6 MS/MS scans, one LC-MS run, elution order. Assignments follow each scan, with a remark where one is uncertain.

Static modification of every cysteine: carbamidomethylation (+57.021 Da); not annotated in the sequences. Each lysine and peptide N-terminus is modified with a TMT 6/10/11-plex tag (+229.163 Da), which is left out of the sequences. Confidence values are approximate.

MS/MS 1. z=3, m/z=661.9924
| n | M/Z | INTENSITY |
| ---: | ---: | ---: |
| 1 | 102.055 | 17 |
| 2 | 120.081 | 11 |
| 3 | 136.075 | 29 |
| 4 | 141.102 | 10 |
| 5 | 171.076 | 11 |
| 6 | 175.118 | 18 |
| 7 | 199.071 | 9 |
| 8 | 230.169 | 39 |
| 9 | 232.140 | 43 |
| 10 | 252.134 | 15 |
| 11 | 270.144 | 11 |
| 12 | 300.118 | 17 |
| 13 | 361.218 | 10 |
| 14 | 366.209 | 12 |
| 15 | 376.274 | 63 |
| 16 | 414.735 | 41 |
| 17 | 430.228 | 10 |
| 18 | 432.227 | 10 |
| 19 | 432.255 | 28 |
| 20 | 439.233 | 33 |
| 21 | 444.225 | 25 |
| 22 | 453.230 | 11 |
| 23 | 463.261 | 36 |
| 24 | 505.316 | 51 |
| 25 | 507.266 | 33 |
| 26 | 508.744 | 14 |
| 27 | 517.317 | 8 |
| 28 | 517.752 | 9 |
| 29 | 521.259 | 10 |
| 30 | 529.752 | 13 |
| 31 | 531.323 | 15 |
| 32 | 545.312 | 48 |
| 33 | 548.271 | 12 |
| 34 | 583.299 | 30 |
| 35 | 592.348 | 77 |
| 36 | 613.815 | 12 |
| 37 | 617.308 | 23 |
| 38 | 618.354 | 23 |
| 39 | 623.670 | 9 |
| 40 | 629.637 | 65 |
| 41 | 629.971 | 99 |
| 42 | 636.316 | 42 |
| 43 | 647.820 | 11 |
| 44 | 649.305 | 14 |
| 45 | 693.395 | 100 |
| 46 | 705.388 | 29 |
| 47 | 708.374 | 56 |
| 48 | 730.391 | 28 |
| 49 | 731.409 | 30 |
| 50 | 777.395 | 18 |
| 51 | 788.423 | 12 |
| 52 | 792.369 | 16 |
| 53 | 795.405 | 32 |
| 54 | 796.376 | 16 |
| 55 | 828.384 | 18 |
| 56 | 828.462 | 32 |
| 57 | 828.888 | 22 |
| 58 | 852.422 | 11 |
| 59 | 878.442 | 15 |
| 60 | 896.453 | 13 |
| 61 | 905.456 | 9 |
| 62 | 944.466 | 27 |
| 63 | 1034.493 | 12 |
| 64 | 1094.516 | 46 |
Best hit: DSIYSTES[Phospho]VTSEK (98%)
Theoretical neutral mass: 1982.9491 Da | Mass error: +3.1 ppm | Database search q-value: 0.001 | Stretches of unproven order: D1-S2, E7-V9
Peak assignments:
y1 +K	376.274
y2 +E	505.316
y3 +S	592.348
y4 +T	693.395
b2 +DS	432.227
b3 +I	545.312
b4 +Y	708.374
b5 +S	795.405
b6 +T	896.453
b5-18	777.395
b6-18	878.442
b8-98	1094.516
a3	517.317
E immonium	102.055
Y immonium	136.075
tag ion	230.169

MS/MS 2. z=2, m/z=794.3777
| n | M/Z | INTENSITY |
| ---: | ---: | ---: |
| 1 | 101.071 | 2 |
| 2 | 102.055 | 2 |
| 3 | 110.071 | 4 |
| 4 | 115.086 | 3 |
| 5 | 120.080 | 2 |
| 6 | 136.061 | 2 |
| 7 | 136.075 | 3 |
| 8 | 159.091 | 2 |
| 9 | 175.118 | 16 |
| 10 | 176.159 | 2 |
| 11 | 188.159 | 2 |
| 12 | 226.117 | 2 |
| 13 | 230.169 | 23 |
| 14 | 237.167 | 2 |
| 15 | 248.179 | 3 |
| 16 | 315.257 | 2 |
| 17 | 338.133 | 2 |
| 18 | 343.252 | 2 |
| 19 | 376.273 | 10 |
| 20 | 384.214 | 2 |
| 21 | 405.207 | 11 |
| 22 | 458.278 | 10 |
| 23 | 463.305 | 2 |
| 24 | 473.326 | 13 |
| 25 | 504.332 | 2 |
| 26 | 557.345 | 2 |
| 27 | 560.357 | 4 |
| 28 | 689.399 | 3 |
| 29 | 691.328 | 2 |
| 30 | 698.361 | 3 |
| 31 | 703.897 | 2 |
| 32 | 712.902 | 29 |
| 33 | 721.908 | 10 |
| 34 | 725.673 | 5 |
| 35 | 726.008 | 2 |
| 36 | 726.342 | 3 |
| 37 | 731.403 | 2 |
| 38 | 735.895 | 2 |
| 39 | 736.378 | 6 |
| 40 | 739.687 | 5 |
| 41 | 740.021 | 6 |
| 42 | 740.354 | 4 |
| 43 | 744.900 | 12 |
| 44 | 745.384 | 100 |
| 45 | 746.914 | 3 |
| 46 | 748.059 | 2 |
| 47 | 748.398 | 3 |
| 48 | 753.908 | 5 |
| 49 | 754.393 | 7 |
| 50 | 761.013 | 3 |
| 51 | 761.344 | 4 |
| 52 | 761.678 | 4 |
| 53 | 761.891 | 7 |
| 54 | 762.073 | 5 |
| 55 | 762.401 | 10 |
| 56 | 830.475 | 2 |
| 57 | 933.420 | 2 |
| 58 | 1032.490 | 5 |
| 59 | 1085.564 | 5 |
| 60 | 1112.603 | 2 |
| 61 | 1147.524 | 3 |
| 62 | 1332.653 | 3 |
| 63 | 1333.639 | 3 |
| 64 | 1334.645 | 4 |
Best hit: LDVSSVAS[Phospho]DTER (95%)
Theoretical neutral mass: 1586.7392 Da | Mass error: +1.0 ppm | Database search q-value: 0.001 | Stretches of unproven order: A7-D9, T10-E11
Peak assignments:
y1 +R	175.118
y3 +TE	405.207
b1 +L	343.252
b2 +D	458.278
b3 +V	557.345
b5 +SS	731.403
b6 +V	830.475
y9-98	933.420
y10-98	1032.490
y11-98	1147.524
b9-98	1085.564
a1	315.257
precursor-98(2+)	745.384
E immonium	102.055
tag ion	230.169

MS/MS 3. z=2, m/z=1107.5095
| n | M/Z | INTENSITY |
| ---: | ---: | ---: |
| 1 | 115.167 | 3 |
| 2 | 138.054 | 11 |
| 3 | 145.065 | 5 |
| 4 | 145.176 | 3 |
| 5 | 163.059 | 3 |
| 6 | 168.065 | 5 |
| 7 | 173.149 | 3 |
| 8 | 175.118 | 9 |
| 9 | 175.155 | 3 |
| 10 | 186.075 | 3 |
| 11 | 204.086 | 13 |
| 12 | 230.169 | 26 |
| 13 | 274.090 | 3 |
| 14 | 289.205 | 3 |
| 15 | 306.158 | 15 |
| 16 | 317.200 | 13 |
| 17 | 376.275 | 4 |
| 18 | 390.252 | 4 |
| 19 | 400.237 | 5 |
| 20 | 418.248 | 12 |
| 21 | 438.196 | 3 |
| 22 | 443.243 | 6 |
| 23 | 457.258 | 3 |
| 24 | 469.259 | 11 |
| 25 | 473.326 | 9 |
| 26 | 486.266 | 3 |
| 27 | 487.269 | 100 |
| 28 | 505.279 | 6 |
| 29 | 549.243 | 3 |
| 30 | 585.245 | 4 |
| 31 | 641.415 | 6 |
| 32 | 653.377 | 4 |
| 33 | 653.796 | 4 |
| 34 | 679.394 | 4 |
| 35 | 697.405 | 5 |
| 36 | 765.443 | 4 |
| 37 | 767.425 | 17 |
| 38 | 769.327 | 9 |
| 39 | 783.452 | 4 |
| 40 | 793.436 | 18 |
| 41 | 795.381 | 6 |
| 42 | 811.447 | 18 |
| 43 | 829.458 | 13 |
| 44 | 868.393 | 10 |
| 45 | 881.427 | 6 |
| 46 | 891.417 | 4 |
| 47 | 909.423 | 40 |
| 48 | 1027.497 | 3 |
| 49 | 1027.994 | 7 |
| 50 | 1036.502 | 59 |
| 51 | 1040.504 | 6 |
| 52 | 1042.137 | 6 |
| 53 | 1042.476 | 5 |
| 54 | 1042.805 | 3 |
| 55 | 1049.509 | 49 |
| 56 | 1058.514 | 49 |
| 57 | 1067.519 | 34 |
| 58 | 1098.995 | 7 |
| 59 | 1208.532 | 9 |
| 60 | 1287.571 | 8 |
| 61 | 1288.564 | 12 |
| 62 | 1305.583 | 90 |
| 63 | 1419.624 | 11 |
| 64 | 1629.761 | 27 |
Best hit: STS[Phospho]PLNPPNEVGYNEMR (99%)
Theoretical neutral mass: 2213.0027 Da | Mass error: +0.8 ppm | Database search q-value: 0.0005 | Stretches of unproven order: P4-L5, P8-E10, G12-Y13, N14-E15
Peak assignments:
y1 +R	175.118
y2 +M	306.158
y4 +NE	549.243
y6 +GY	769.327
y7 +V	868.393
y10 +PNE	1208.532
y11 +P	1305.583
y12 +N	1419.624
y14 +PL	1629.761
b1 +S	317.200
b2 +T	418.248
b3 +S[Phospho]	585.245
b5 +PL	795.381
b6 +N	909.423
y11-18	1287.571
y11-17	1288.564
b2-18	400.237
b3-98	487.269
b5-98	697.405
b6-98	811.447
b6-18	891.417
a1	289.205
a2	390.252
a6	881.427
precursor-98(2+)	1058.514
precursor-17(2+)	1098.995
internal PPNE	438.196
tag ion	230.169

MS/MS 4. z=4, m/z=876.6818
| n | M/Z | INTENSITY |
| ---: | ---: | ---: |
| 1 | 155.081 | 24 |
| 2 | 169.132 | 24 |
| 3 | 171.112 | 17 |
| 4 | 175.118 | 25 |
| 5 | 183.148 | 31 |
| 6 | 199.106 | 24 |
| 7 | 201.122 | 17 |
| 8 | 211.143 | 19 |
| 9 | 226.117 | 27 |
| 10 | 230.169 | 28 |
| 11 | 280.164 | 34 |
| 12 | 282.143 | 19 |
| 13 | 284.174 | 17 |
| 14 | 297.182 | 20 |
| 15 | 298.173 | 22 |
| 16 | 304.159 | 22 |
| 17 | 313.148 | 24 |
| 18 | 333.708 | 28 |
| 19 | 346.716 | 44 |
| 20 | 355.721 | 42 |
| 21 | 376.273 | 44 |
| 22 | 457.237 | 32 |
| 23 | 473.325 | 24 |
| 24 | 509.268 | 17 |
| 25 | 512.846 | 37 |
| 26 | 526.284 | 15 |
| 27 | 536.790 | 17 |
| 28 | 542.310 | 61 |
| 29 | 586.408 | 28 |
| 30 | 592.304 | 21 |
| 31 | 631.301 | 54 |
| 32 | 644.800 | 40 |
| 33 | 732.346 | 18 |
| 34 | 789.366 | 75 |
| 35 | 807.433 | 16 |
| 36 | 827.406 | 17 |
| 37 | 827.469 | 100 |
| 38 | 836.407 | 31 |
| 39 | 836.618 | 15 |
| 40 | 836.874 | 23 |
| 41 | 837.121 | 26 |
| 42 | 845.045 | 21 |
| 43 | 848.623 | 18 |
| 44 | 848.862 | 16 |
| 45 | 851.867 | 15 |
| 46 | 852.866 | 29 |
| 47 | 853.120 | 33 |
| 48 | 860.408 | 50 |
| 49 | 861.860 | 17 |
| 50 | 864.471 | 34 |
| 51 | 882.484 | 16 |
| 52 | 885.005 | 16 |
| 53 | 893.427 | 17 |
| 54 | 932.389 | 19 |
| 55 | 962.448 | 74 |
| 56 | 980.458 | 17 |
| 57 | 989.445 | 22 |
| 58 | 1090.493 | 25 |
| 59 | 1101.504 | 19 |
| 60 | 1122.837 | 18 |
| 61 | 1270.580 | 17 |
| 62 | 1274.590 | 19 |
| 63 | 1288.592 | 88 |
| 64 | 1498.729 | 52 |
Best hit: AATS[Phospho]PVGSPGASPVTVESTPLPTTEAGTPTEER (75%); or AAT[Phospho]SPVGSPGASPVTVESTPLPTTEAGTPTEER (15%)
Peak assignments (first sequence):
y1 +R	175.118
y2 +E	304.159
y5 +PTE	631.301
y6 +T	732.346
y7 +G	789.366
y8 +A	860.408
y9 +E	989.445
y10 +T	1090.493
y12 +PT	1288.592
y12(2+)	644.800
y14 +PL	1498.729
b6	836.407
b7 +G	893.427
b8 +S	980.458
y12-18	1270.580
b4-98	542.310
b8-98	882.484
b8-18	962.448
b12-18	1274.590
internal PGA	226.117
internal PVT-18	280.164
internal PVT	298.173
internal SPGA	313.148
internal PGASPV	509.268
internal PVTVE	526.284
tag ion	230.169

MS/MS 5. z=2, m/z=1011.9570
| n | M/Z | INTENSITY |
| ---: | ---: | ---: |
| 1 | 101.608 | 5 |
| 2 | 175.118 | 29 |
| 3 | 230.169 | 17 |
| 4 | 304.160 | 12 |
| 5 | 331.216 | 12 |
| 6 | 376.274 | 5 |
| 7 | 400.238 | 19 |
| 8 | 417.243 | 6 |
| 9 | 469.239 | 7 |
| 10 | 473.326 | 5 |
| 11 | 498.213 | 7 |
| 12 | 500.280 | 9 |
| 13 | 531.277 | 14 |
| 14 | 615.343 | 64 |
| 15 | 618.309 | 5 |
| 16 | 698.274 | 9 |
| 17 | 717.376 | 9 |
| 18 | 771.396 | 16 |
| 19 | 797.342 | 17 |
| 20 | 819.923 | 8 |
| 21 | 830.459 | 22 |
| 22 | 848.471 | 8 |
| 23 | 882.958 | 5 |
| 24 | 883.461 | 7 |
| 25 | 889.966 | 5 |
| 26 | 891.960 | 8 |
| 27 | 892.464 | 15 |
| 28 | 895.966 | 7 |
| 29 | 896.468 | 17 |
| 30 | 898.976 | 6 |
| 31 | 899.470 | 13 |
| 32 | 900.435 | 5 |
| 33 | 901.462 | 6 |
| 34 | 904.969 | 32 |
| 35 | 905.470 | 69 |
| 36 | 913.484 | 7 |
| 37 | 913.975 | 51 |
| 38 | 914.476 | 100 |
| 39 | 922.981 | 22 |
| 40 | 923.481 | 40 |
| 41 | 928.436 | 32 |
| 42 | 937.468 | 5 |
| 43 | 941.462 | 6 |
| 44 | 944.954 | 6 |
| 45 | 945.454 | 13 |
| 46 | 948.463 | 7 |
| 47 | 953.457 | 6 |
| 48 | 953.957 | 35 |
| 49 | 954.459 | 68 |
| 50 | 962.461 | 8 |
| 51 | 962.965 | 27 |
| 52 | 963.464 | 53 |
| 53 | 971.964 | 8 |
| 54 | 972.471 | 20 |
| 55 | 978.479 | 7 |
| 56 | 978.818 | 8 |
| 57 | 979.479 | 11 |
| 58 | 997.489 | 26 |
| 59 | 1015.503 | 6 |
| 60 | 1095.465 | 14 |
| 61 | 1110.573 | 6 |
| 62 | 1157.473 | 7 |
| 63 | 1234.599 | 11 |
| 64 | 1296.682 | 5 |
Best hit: TS[Phospho]MSVIPESS[Phospho]PTLER (85%); or TS[Phospho]MSVIPES[Phospho]SPTLER (10%)
Theoretical neutral mass: 2021.8985 Da | Mass error: +0.5 ppm | Stretches of unproven order: M3-I6, P7-S10, P11-T12
Peak assignments (first sequence):
y1 +R	175.118
y2 +E	304.160
y3 +L	417.243
y5 +PT	615.343
y9	1095.465
b1 +T	331.216
b2 +S[Phospho]	498.213
b6	928.436
y4-18	500.280
y7-98	771.396
y8-98	900.435
y9-98	997.489
y10-98	1110.573
y12-98	1296.682
b2-98	400.238
b3-98	531.277
b4-98	618.309
b4-18	698.274
b5-98	717.376
b5-18	797.342
b6-98	830.459
precursor-98(2+)	962.965
tag ion	230.169
precursor-98(2+)+i	963.464

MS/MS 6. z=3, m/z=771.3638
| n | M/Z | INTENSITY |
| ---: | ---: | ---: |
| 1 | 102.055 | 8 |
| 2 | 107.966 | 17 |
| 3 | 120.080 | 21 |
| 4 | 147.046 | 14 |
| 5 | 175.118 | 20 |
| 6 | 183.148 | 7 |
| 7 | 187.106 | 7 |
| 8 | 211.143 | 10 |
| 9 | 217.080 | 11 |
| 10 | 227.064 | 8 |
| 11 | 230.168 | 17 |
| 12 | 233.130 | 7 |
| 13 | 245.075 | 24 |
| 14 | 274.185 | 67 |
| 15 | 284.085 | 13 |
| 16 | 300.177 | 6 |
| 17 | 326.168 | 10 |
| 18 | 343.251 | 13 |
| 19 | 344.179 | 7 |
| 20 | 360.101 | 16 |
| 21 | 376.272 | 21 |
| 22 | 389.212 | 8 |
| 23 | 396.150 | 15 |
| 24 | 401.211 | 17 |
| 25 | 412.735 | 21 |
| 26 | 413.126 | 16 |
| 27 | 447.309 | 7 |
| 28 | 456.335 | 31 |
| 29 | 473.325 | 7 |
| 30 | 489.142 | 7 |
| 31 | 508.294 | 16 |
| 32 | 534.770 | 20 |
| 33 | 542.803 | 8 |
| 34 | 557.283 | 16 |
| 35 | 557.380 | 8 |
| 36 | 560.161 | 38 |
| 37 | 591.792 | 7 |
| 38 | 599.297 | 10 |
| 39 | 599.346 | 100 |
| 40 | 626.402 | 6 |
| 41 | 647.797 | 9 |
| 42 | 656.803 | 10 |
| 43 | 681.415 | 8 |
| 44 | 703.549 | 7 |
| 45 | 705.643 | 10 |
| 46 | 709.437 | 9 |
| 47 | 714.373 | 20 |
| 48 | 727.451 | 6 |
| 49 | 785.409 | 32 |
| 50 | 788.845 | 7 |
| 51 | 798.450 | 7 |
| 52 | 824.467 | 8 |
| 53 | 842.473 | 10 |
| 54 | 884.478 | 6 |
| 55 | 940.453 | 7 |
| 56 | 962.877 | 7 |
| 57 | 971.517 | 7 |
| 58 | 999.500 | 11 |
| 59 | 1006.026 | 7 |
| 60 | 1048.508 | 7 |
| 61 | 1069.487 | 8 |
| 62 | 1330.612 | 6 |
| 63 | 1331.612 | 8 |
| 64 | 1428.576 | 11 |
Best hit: LLTS[Phospho]TDEDEDVADPIDVR (80%); or LLTST[Phospho]DEDEDVADPIDVR (15%)
Peak assignments (first sequence):
y1 +R	175.118
y2 +V	274.185
y3 +D	389.212
y5 +PI	599.346
y5(2+)	300.177
y6 +D	714.373
y7 +A	785.409
y8 +V	884.478
y9 +D	999.500
b1 +L	343.251
b2 +L	456.335
b3 +T	557.380
b6 +S[Phospho]TD	940.453
b7 +E	1069.487
b10 +DED	1428.576
b4-98	626.402
b5-98	727.451
b6-98	842.473
b7-98	971.517
b10-98	1330.612
internal PI-28	183.148
internal PI	211.143
internal TD	217.080
internal DE-18	227.064
internal DE	245.075
internal DPI	326.168
internal DED	360.101
internal DEDE	489.142
E immonium	102.055
tag ion	230.168
b10-98+i	1331.612

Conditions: The material is from Danio rerio. Sample details: material: liver; extract: IMAC phosphopeptide enrichment; tmt mix: wild type and elovl6 knockout livers. Protease: trypsin. Measured on Q Exactive Plus (HCD).